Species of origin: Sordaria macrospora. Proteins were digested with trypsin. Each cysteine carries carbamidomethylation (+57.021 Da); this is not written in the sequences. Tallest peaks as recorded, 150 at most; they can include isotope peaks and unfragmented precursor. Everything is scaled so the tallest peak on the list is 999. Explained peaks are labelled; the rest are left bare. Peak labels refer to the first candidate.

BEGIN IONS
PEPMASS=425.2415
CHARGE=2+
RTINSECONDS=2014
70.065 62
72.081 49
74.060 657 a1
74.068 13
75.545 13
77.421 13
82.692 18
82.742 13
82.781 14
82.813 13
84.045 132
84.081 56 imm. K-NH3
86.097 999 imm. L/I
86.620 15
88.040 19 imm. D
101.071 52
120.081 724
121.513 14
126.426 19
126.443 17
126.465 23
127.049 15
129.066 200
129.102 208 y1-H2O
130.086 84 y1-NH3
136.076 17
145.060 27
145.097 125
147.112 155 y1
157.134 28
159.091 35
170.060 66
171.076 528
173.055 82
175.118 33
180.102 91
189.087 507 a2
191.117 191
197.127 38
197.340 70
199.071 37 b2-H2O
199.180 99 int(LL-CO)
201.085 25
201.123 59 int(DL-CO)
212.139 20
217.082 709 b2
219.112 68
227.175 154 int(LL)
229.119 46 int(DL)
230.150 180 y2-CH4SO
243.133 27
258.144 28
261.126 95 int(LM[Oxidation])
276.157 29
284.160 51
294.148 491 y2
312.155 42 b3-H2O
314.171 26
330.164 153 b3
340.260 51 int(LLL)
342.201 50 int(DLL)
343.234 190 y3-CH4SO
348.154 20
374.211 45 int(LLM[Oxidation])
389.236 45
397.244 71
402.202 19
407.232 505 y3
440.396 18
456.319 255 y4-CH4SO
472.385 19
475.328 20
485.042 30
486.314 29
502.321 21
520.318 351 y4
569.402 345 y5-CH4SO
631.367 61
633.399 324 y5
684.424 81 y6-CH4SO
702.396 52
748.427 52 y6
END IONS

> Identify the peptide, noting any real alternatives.
TDLLLM[Oxidation]K
Certainty: firm
Runners-up: -